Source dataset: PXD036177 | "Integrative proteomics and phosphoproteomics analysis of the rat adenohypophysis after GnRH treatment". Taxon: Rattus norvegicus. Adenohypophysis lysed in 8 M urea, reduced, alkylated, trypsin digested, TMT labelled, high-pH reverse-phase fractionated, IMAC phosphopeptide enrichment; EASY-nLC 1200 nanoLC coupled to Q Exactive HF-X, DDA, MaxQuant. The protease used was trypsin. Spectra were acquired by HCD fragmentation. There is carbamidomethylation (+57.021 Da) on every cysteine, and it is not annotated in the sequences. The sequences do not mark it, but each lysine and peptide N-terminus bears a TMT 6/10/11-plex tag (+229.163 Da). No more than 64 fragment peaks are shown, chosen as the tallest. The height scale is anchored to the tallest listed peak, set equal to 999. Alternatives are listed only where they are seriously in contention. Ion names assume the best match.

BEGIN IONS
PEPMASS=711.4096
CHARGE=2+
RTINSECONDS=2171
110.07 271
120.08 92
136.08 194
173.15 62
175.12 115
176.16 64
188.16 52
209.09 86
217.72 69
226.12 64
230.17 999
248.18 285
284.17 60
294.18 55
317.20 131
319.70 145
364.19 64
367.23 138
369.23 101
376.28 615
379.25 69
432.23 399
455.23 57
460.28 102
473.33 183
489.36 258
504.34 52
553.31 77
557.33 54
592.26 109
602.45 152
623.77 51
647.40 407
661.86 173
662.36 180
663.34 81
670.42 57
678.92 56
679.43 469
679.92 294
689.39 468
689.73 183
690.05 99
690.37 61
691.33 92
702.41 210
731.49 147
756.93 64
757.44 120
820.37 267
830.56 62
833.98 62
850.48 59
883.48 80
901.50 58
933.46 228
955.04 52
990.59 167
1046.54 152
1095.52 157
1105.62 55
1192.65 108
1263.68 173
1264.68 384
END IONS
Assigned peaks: {"y1": 376.28, "y2": 489.36, "y3": 602.45, "y4": 731.49, "y5": 830.56, "y6": 990.59, "y7": 1105.62, "y7²⁺": 553.31, "b1": 317.20, "b2": 432.23, "b3": 592.26, "b4": 691.33, "b5": 820.37, "b6": 933.46, "b7": 1046.54, "a4": 663.34, "parent-H2O²⁺": 702.41, "tag ion": 230.17}
Best candidate: SDCVEILK
Estimated confidence: 99%
Formula: C56[13C]8H110N12[15N]2O19S
Theoretical neutral mass: 1420.8001 Da
Error: +3.2 ppm
Bonds covered: 7 of 7
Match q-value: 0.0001
Observed mass: 1420.805 Da
Order not shown by the fragments: none